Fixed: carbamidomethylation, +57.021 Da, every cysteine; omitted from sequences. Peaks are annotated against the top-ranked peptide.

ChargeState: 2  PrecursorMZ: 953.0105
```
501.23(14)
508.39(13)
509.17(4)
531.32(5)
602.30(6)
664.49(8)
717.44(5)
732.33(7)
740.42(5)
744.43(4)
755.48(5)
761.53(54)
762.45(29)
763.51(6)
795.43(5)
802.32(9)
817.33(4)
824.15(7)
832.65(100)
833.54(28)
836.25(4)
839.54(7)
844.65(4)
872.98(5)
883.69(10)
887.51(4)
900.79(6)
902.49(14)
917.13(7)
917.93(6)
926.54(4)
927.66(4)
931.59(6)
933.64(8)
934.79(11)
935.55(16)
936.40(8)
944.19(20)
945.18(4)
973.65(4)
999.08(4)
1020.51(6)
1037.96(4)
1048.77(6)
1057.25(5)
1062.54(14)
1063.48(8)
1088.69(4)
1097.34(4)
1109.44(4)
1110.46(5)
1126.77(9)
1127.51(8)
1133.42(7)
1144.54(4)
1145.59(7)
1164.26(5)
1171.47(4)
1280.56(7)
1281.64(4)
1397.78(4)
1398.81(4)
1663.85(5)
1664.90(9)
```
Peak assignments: 508.39 (y(4)), 664.49 (y(6) +GV), 761.53 (y(7) +P), 933.64 (y(9) +TA), 1062.54 (y(10) +E), 1663.85 (y(16)), 1144.54 (b(11)), 1397.78 (b(14) +PGV), 755.48 (b(7)-NH3), 1126.77 (b(11)-H2O), 1127.51 (b(11)-NH3), 832.65 (y(8) or y(16) 2+), 944.19 (parent-H2O 2+), 762.45 (y(7) M+1), 1063.48 (y(10) M+1), 1398.81 (b(14) M+1)
Best match: QLPASQFAETAPGVYVAR (confidence 0.99)
PTMs: none; Elemental formula: C86H133N23O26; Calculated monoisotopic mass: 1903.9792 Da; Share of listed intensity explained: 48%; Backbone bonds with an ion: 6 of 17; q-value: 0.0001; Observed mass: 1904.006 Da

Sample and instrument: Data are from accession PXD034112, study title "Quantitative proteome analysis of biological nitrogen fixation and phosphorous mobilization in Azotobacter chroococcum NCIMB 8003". Sample conditions: organism: Azotobacter chroococcum; strain: NCIMB 8003; material: cells. Digestion of the proteins employed trypsin. Peptides were fragmented with CID and the spectra were recorded on Orbitrap Fusion. Low-resolution MS/MS; allow 0.5 m/z on fragment masses.